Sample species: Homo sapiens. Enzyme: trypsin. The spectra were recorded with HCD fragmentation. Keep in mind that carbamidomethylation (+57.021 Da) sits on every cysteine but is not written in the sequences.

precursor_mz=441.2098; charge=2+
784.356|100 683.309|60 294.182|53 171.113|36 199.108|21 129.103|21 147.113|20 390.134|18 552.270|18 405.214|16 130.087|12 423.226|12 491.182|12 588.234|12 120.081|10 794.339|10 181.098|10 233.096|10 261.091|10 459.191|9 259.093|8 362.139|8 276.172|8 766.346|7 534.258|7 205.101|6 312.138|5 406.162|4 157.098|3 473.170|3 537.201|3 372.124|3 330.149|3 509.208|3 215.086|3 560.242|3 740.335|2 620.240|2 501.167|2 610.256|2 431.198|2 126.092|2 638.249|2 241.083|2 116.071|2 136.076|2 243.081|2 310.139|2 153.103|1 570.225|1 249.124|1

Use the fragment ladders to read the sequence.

With a charge of 2+, the precursor at m/z 441.2098 amounts to 880.405 Da as a neutral molecule.

Stepping through the y ions from the C-terminus, beginning from water plus a proton (19.018):
y1 147.113: +128.095 = K
y2 294.182: +147.069 = F
y3 423.226: +129.044 = E
y4 552.270: +129.044 = E
y5 683.309: +131.039 = M
y6 784.356: +101.047 = T
From the final y ion to the full peptide (MH+): 97.06 = P

b ladder (N-terminus first), start = proton (1.007):
b2 199.108: +198.101 = maybe P + T; order not shown
b3 330.149: +131.041 = M
b4 459.191: +129.042 = E
b5 588.234: +129.043 = E
Subtract the last b ion from the whole peptide (MH+, less water): 275.17 = maybe F + K; order not shown

With a calculated mass of 880.400 Da, PTMEEFK is the matched peptide.

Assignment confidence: high, 99%
Ion assignments: 147.113 (y1 +K) | 294.182 (y2 +F) | 423.226 (y3 +E) | 552.270 (y4 +E) | 683.309 (y5 +M) | 784.356 (y6 +T) | 199.108 (b2 +PT) | 330.149 (b3 +M) | 459.191 (b4 +E) | 588.234 (b5 +E) | 129.103 (y1-H2O) | 130.087 (y1-NH3) | 276.172 (y2-H2O) | 405.214 (y3-H2O) | 534.258 (y4-H2O) | 766.346 (y6-H2O) | 181.098 (b2-H2O) | 312.138 (b3-H2O) | 570.225 (b5-H2O) | 171.113 (a2) | 431.198 (a4) | 560.242 (a5) | 205.101 (int. TM-CO) | 215.086 (int. TM-H2O) | 233.096 (int. TM) | 241.083 (int. EE-H2O) | 243.081 (int. ME-H2O) | 259.093 (int. EE) | 261.091 (int. ME) | 362.139 (int. TME) | 372.124 (int. MEE-H2O) | 390.134 (int. MEE) | 406.162 (int. EEF) | 491.182 (int. TMEE) | 537.201 (int. MEEF) | 120.081 (Imm-F)